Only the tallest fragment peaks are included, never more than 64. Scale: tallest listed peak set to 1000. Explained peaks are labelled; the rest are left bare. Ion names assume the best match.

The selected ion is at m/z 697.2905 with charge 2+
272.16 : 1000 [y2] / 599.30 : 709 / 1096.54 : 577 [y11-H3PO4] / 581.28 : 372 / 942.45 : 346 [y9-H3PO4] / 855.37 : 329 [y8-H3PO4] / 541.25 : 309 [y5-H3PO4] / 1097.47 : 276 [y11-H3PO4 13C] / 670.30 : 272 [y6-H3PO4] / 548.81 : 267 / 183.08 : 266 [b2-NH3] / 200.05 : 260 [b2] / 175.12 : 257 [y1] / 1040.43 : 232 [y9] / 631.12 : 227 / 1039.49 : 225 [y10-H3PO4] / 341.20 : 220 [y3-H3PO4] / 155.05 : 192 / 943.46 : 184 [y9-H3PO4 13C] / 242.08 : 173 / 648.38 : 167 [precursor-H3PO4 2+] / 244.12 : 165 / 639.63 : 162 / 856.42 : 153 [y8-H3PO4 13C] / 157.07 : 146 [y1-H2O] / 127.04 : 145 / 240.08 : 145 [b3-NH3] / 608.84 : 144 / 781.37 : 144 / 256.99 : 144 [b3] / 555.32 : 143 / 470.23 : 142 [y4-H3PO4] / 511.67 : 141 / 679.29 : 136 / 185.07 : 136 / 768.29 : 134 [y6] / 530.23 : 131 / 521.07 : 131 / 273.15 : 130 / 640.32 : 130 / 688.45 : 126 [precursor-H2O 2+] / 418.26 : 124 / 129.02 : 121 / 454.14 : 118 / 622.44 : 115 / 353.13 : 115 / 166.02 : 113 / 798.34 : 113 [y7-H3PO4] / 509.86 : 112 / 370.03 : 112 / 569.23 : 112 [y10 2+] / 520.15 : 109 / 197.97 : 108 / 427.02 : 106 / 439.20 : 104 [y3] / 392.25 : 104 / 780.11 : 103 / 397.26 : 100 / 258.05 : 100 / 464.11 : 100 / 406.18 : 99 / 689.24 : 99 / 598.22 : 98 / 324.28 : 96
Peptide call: AQGPSGQEAES[+79.9663]PR
Posterior probability: 0.99
Other candidates: none in contention
Mods: phosphorylation on S11 | Chemical formula: C52H85N18O25P | Theoretical neutral mass: 1392.5671 Da | Bond coverage: 7 of 12 | Residues whose order the peaks leave open: A1-Q2, S5-Q7, E8-E10

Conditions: This one is from Mus musculus. Instrument used: Orbitrap Fusion Lumos. Fragment tolerance: 0.5 m/z.